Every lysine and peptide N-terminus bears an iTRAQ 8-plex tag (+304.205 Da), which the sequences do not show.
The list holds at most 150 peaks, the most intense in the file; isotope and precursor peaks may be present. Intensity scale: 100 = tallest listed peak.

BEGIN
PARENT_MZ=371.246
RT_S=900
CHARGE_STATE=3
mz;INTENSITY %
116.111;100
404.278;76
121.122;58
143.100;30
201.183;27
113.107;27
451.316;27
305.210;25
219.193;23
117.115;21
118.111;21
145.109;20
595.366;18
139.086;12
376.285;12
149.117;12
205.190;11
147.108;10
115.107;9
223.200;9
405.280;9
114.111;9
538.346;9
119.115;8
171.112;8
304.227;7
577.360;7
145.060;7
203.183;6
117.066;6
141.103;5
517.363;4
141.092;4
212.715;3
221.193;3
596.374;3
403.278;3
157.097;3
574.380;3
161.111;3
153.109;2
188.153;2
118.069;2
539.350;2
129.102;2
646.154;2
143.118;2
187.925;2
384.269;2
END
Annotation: 595.366: y(5); 404.278: b(1); 517.363: b(2); 376.285: a(1); 113.107: tag reporter; 114.111: tag reporter; 115.107: tag reporter; 116.111: tag reporter; 117.115: tag reporter; 118.111: tag reporter; 119.115: tag reporter; 121.122: tag reporter; 405.280: b(1) isotope; 596.374: y(5) isotope
Call: VLAVIHR, 0.75; or none of these, 0.25

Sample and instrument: Sample from Acanthochromis polyacanthus. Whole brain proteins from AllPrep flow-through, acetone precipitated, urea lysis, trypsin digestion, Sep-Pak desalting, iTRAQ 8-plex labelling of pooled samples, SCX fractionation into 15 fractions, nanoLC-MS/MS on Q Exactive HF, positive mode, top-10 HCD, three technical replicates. The sample: material: whole brain; time: juvenile, 5 weeks old; extract: protein, tryptic peptides, SCX fractionated; mixed channels: control and elevated CO2 (short-term, long-term, inter-generational) for sensitive and tolerant parental phenotypes. Peptides were generated by digestion with trypsin. Which instrument? Q Exactive HF.